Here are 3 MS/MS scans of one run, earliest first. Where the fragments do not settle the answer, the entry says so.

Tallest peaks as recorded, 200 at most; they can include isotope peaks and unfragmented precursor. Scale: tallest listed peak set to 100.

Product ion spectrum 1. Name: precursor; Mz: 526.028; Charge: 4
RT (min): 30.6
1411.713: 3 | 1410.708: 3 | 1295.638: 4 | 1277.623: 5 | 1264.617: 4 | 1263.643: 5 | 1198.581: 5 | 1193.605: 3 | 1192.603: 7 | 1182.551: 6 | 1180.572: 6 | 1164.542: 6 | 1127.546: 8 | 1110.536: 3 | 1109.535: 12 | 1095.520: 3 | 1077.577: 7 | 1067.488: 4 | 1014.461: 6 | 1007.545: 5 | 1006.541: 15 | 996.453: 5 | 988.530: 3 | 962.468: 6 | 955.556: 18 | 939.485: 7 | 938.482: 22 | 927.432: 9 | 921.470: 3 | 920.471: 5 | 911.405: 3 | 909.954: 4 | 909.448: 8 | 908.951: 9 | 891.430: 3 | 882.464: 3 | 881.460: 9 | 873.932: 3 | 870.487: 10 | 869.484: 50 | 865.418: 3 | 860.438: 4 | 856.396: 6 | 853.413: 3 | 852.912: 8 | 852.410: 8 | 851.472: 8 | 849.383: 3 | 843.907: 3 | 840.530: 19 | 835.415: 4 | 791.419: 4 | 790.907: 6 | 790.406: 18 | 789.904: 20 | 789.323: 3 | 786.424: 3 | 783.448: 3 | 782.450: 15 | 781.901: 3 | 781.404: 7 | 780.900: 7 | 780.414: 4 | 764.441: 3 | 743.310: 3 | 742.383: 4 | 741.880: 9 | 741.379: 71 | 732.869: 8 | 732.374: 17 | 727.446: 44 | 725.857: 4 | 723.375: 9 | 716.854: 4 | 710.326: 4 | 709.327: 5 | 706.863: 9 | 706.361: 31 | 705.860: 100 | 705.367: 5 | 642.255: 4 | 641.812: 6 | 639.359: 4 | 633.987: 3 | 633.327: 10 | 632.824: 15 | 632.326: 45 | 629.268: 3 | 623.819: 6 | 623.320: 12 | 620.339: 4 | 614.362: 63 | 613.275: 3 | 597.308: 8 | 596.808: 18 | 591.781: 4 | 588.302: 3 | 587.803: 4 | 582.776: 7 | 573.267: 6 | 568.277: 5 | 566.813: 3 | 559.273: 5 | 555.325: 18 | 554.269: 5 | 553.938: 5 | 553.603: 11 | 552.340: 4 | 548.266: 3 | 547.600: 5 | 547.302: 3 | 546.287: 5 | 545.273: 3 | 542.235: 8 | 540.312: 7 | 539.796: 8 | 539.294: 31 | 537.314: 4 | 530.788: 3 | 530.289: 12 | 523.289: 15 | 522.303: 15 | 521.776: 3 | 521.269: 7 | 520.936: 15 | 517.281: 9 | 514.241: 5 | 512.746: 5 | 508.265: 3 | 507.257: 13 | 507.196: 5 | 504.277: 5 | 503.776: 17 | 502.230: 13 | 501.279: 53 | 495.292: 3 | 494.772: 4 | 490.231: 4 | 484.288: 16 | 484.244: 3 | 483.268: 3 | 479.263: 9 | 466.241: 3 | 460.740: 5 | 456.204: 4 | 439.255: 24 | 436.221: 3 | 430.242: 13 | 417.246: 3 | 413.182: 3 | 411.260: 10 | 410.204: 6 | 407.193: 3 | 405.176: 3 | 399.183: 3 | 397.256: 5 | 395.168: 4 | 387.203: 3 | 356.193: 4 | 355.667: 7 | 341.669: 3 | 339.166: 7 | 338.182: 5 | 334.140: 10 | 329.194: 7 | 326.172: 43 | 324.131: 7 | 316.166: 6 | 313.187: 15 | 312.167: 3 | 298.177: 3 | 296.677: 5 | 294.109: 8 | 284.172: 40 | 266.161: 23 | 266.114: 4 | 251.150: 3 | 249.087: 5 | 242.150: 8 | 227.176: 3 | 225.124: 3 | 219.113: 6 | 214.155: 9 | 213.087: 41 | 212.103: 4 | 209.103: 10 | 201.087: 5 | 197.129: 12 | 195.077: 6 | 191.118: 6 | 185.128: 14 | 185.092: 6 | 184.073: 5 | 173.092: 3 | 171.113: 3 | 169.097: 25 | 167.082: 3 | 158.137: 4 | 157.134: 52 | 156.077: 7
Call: AIQIN(-nh3)PAFADAHSNLASIHK 70% / anything else 30%
Marked peaks:
157.13: a2
158.14: a2 13C
167.08: N(-nh3)P-CO internal
169.10: PA internal
185.13: b2
191.12: AF-CO internal
195.08: N(-nh3)P internal
209.10: AH internal
214.16: IQ-CO internal
219.11: AF internal
242.15: IQ internal
251.15: IH internal
266.11: N(-nh3)PA internal
266.16: y2-H2O
284.17: y2
313.19: b3
316.17: PAF internal
324.13: DAH internal
334.14: FAD internal
338.18: SIH internal
339.17: QIN(-nh3) internal
387.20: PAFA internal
395.17: ADAH internal
397.26: y3
405.18: AFAD internal
413.18: N(-nh3)PAF internal
436.22: QIN(-nh3)P internal
484.29: y4
494.77: y9-H2O++
495.29: a5
502.23: PAFAD internal
503.78: y9++
504.28: y9++ 13C
508.27: y19++++
523.29: b5
530.29: y10-H2O++
530.79: y10-H2O++ 13C
537.31: y5-H2O
539.29: y10++
539.80: y10++ 13C
555.33: y5
559.27: y16+++
573.27: PAFADA internal
587.80: y11-H2O++
588.30: y11-H2O++ 13C
596.81: y11++
597.31: y11++ 13C
620.34: b6
623.32: y12-H2O++
623.82: y12-H2O++ 13C
632.33: y12++
632.82: y12++ 13C
633.33: y12++ 13C2
705.86: y13++
706.36: y13++ 13C
706.86: y13++ 13C2
732.37: y14-H2O++
732.87: y14-H2O++ 13C
741.38: y14++
741.88: y14++ 13C
742.38: y14++ 13C2
764.44: y7-H2O
780.90: y15-H2O++
781.40: y15-H2O++ 13C
781.90: y15-H2O++ 13C2
782.45: y7
783.45: y7 13C
789.90: y15++
790.41: y15++ 13C
790.91: y15++ 13C2
851.47: y8-H2O
869.48: y8
870.49: y8 13C
988.53: y9-H2O
1006.54: y9
1007.55: y9 13C
1077.58: y10
1192.60: y11
1193.61: y11 13C
1263.64: y12
1410.71: y13
1411.71: y13 13C

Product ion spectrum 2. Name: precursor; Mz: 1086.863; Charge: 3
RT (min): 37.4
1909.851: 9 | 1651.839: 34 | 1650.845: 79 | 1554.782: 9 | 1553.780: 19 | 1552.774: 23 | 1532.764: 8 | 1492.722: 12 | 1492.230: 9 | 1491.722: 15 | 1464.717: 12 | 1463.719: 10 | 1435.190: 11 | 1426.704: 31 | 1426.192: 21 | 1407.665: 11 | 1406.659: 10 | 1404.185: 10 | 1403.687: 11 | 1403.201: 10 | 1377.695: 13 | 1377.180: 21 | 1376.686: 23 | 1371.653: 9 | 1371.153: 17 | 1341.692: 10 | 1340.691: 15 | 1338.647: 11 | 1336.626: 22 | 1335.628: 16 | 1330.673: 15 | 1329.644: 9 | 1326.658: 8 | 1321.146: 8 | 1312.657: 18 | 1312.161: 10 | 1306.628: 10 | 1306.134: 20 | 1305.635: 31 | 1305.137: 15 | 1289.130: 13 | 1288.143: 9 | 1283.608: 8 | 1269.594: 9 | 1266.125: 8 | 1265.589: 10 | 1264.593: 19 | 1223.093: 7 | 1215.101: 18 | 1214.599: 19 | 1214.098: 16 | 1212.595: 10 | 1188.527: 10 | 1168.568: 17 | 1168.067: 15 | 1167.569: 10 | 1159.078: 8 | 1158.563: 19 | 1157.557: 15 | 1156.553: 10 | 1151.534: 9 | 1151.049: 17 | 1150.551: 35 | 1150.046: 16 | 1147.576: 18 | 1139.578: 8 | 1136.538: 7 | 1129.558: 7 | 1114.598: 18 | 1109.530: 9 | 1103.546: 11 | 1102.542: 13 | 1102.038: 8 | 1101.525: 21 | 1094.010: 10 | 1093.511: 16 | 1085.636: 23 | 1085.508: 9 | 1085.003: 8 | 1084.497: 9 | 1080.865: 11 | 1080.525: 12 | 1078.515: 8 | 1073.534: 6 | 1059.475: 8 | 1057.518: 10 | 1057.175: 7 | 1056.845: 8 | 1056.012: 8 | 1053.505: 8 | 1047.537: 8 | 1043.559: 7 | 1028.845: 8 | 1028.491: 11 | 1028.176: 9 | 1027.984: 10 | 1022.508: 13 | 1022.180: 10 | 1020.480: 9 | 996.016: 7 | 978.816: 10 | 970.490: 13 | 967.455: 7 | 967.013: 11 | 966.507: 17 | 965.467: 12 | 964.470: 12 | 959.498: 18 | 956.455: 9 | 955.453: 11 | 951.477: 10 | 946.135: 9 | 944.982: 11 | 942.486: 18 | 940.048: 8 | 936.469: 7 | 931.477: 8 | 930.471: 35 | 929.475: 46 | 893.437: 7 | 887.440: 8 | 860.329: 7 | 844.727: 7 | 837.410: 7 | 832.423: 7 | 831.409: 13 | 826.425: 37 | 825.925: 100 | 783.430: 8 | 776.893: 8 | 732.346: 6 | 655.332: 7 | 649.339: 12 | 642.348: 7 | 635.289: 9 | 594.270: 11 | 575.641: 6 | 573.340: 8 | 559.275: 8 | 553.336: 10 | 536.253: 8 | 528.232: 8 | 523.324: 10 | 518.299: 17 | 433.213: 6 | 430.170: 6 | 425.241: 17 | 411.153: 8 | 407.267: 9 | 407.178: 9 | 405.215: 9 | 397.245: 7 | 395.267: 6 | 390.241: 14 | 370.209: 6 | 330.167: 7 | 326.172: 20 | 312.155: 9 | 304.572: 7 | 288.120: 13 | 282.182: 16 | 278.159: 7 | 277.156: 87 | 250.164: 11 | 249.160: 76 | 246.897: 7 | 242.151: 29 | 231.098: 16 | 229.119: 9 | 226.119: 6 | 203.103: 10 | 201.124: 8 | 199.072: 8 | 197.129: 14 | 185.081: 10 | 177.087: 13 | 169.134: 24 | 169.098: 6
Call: LYLQMWEHYAAGNKPDHMIKPVEVTESA picked at isotope +1 99%
Bond coverage: 20 of 27 | Protein: UDP-N-acetylglucosamine--peptide N-acetylglucosaminyltransferase 110 kDa subunit (OGT, O15294) | Order not shown by the fragments: L1-Y2, W6-E7, N13-K14, P15-D16, P21-V22, T25-E26, S27-A28
Marked peaks:
177.09: y2
249.16: a2
250.16: a2 13C
277.16: b2
278.16: b2 13C
288.12: y3-H2O
312.16: EVT-H2O internal
326.17: PVE internal
330.17: EVT internal
390.24: b3
405.22: YLQ internal
407.18: y4
425.24: PVEV internal
518.30: b4
536.25: YLQM internal
559.28: LQMW internal
594.27: PDHMI internal
635.29: y6
649.34: b5
655.33: PVEVTE internal
732.35: b12++
776.89: y14++
831.41: y8
832.42: y15-NH3++
893.44: b15-NH3++
936.47: a7
942.49: y9-NH3
959.50: y9
964.47: b7
965.47: b7 13C
1027.98: b17++
1028.49: b17++ 13C
1073.53: a8
1080.53: precursor-H2O+++
1080.87: precursor-H2O+++ 13C
1084.50: b8-NH3
1085.51: b8-NH3 13C
1093.51: b18++
1094.01: b18++ 13C
1101.53: b8
1147.58: y21++
1150.05: b19++
1150.55: b19++ 13C
1151.05: b19++ 13C2
1214.10: b20++
1214.60: b20++ 13C
1215.10: b20++ 13C2
1264.59: b9
1265.59: b9 13C
1305.14: y23++
1305.64: y23++ 13C
1306.13: y23++ 13C2
1306.63: y23++ 13C3
1312.16: b22++
1312.66: b22++ 13C
1335.63: b10
1336.63: b10 13C
1340.69: y12
1341.69: y12 13C
1376.69: b23++
1377.18: b23++ 13C
1406.66: b11
1407.67: b11 13C
1426.19: b24++
1426.70: b24++ 13C
1532.76: b26-NH3++
1552.77: y14
1553.78: y14 13C
1554.78: y14 13C2

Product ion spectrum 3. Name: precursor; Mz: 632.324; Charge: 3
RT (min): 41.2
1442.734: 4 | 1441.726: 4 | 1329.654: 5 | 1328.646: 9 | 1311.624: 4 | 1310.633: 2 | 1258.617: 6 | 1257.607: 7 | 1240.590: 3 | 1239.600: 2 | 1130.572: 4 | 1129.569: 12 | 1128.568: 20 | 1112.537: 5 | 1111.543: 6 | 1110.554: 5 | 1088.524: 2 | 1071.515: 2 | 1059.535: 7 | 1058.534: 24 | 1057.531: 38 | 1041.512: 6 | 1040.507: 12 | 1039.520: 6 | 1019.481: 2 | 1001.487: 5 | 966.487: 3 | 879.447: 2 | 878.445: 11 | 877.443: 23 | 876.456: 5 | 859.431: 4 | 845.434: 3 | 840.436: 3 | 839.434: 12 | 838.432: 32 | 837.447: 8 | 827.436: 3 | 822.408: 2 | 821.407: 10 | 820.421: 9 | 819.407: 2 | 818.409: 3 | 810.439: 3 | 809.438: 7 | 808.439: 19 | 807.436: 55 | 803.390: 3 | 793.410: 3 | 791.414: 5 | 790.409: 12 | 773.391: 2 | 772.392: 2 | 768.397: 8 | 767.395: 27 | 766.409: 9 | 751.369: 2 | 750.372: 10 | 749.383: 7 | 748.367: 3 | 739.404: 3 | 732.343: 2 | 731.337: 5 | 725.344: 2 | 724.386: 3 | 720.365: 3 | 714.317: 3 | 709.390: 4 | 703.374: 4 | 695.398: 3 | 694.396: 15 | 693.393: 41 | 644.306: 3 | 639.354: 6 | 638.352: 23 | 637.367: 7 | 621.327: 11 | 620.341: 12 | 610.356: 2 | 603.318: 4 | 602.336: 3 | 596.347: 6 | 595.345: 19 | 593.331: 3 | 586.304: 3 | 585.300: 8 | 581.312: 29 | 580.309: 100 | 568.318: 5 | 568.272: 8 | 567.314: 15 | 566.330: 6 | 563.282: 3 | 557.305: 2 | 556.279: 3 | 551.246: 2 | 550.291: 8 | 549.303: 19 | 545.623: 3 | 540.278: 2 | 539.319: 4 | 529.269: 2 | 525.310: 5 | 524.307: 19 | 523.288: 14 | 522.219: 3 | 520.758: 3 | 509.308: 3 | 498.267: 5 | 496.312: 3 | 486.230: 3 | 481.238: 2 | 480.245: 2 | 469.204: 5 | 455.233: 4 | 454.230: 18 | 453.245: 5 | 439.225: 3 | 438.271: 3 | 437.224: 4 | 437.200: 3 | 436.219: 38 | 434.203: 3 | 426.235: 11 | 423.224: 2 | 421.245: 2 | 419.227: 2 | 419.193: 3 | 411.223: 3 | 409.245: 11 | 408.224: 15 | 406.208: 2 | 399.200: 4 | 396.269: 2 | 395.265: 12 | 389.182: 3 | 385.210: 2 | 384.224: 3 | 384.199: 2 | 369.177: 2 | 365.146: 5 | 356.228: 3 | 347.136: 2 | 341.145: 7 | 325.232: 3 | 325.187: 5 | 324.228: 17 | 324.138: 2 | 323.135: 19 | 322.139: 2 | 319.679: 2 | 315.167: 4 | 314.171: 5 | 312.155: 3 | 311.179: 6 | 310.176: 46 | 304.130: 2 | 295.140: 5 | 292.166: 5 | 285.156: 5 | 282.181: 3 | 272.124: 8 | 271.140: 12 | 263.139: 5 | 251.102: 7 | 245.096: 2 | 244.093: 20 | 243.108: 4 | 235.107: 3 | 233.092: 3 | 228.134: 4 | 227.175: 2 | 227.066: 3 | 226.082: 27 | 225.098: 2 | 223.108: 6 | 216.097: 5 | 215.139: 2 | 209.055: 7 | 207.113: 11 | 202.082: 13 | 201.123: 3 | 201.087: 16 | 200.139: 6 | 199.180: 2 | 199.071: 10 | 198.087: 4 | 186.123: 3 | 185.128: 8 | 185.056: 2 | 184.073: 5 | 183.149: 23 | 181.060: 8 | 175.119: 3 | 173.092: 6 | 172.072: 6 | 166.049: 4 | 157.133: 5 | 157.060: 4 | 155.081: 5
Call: QN(deam)PLLAEAYSNLGNVYK 95%
Bond coverage: 14 of 16 | Protein: UDP-N-acetylglucosamine--peptide N-acetylglucosaminyltransferase 110 kDa subunit (OGT, O15294) | Order not shown by the fragments: Q1-N2, Y16-K17
Marked peaks:
157.13: LA-CO internal
172.07: GN internal
173.09: AE-CO internal
184.07: SN-H2O internal
185.13: LA internal
199.18: LL-CO internal
200.14: NL-CO internal
201.09: AE internal
202.08: SN internal
207.11: AY-CO internal
216.10: a2
223.11: YS-CO internal
226.08: b2-H2O
227.07: b2-NH3
227.18: LL internal
228.13: NL internal
233.09: YS-H2O internal
235.11: AY internal
244.09: b2
245.10: b2 13C
251.10: YS internal
263.14: VY internal
271.14: GNV internal
272.12: AEA internal
285.16: NLG internal
292.17: y2-H2O
304.13: AYS-H2O internal
310.18: y2
311.18: y2 13C
314.17: LAE internal
315.17: SNL internal
322.14: AYS internal
323.14: b3-H2O
324.14: b3-H2O 13C
324.23: PLL internal
325.23: PLL internal 13C
341.15: b3
347.14: YSN-H2O internal
365.15: YSN internal
384.22: LGNV internal
385.21: LAEA internal
395.27: PLLA internal
396.27: PLLA internal 13C
399.20: NLGN internal
409.25: y3
426.24: a4
434.20: GNVY internal
436.22: b4-H2O
437.20: b4-NH3
437.22: b4-H2O 13C
439.23: y8-NH3++
454.23: b4
455.23: b4 13C
520.76: y9-NH3++
523.29: y4
524.31: PLLAE internal
525.31: PLLAE internal 13C
529.27: y9++
539.32: a5
549.30: b5-H2O
550.29: b5-NH3
556.28: y10-NH3++
563.28: y5-NH3
567.31: b5
568.32: b5 13C
580.31: y5
581.31: y5 13C
595.35: PLLAEA internal
596.35: PLLAEA internal 13C
610.36: a6
620.34: b6-H2O
621.33: b6-NH3
638.35: b6
639.35: b6 13C
693.39: y6
694.40: y6 13C
695.40: y6 13C2
749.38: b7-H2O
750.37: b7-NH3
751.37: b7-NH3 13C
767.40: b7
768.40: b7 13C
790.41: y7-NH3
791.41: y7-NH3 13C
807.44: y7
808.44: y7 13C
809.44: y7 13C2
810.44: a8
820.42: b8-H2O
821.41: b8-NH3
822.41: b8-NH3 13C
838.43: b8
839.43: b8 13C
840.44: b8 13C2
876.46: y8-H2O
877.44: y8-NH3
878.45: y8-NH3 13C
879.45: y8-NH3 13C2
1001.49: b9
1039.52: y9-H2O
1040.51: y9-NH3
1041.51: y9-NH3 13C
1057.53: y9
1058.53: y9 13C
1059.54: y9 13C2
1088.52: b10
1110.55: y10-H2O
1111.54: y10-NH3
1112.54: y10-NH3 13C
1128.57: y10
1129.57: y10 13C
1130.57: y10 13C2
1239.60: y11-H2O
1240.59: y11-NH3
1257.61: y11
1258.62: y11 13C
1310.63: y12-H2O
1311.62: y12-NH3
1328.65: y12
1329.65: y12 13C
1441.73: y13
1442.73: y13 13C

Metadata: Organism of origin: Homo sapiens. The study examines how ferroptosis-induced reactive oxygen species oxidise and activate O-GlcNAc transferase (OGT), which O-GlcNAcylates FOXK2 to drive SLC7A11 transcription and ferroptosis resistance in hepatocellular carcinoma. Immunoprecipitated FOXK2 and gel-purified OGT were digested and analysed by LC-MS/MS to map O-GlcNAcylation and oxidation sites. Digestion was done with trypsin. Precursors were fragmented using HCD; instrument: Orbitrap Fusion Lumos.